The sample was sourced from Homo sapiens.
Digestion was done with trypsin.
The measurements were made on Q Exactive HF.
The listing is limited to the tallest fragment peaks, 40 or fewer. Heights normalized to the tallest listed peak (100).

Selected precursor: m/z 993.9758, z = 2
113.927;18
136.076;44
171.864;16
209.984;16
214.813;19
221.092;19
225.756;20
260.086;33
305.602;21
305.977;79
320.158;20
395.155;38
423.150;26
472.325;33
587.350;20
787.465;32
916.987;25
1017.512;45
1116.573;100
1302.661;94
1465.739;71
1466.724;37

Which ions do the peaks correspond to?
imm(Y) 136.076
int. GY 221.092
b3 260.086
int. GYV 320.158
a4 395.155
b4 423.150
y4 472.325
y5 587.350
y7 787.465
y9 1017.512
y10 1116.573
y11 1302.661
y12 1465.739

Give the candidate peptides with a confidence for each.
SDGYVYWVDDSLDIIAR
Assignment confidence: very high
Close rivals: nothing close

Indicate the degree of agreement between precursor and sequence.
By calculation the m/z is 993.9758, which means an error of 0.0 ppm.

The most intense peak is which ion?
Identity of m/z 1116.573: y10 - the last 10 residues (VDDSLDIIAR), charge 1+.

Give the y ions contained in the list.
y4, y5, y7, y9, y10, y11 and y12.

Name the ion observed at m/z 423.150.
m/z 423.150 is assigned as b4, that is, the first 4 residues (SDGY), charge 1+.